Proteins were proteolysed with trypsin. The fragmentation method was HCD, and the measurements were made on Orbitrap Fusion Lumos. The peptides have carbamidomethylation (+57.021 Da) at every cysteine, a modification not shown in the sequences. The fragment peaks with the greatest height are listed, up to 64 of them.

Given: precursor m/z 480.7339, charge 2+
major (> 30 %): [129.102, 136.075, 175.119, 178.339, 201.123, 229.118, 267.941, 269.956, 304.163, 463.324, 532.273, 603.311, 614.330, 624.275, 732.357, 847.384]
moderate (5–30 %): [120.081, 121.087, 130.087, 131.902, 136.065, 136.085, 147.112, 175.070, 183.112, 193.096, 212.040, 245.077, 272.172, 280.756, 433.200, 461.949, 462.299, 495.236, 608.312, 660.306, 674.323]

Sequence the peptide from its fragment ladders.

Precursor at m/z 480.7339 and 2+, hence neutral mass 959.453 Da.

In the y series, reading runs from the C-terminus and begins at water plus a proton (19.018):
y1 175.119: +156.101 = R
y2 304.163: +129.044 = E
y3 433.200: +129.037 = E
y4 532.273: +99.073 = V
y5 603.311: +71.038 = A
y6 732.357: +129.046 = E
y7 847.384: +115.027 = D
Step from the final y ion to the whole peptide (MH+): 113.08 = L/I

Answer: the peptide is LDEAVEER, with calculated mass 959.456 Da. Note that the steps do not separate L from I.

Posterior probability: 99%
Assigned peaks: 175.119 [y1+]; 201.123 [a2+]; 229.118 [b2+]; 304.163 [y2+]; 433.200 [y3+]; 532.273 [y4+]; 603.311 [y5+]; 732.357 [y6+]; 847.384 [y7+]